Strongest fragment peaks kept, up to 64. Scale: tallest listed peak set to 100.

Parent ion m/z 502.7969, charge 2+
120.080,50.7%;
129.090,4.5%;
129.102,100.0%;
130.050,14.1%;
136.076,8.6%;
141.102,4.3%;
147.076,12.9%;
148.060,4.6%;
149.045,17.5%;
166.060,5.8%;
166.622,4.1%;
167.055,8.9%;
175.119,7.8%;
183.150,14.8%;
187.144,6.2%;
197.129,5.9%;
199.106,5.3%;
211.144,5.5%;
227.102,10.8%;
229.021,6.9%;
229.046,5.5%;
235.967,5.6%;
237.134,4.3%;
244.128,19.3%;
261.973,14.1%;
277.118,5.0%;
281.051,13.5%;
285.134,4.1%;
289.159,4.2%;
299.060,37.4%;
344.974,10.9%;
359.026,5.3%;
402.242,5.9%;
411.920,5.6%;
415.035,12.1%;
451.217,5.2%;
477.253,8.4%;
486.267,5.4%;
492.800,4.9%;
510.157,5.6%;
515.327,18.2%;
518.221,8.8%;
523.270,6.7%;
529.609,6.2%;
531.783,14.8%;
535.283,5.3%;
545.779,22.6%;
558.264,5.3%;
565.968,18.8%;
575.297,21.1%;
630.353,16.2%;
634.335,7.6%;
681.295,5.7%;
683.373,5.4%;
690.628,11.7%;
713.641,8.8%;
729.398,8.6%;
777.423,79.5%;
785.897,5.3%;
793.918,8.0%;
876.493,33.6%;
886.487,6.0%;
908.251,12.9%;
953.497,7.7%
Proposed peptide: KVFDLLNR (prob. 99%)
Formula: C46H77N13O12; Precursor mass error: -2.2 ppm; Cleavages seen: 7 of 7; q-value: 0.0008; From protein: Kinesin-like protein KIF2A (KIF2A, O00139); Observed mass: 1003.579 Da; Order taken from the database: none
Matched peaks:
120.08  immonium F
175.12  y1
211.14  b2-NH3
289.16  y2
402.24  y3
515.33  y4
630.35  y5
777.42  y6
876.49  y7

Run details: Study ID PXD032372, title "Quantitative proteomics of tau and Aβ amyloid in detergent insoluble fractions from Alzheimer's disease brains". Sample species: Homo sapiens. The sample: material: frontal cortex; clinical group: Alzheimer's disease. Enzyme used for proteolysis: Lys-N. Spectra from Orbitrap Eclipse, fragmentation method HCD.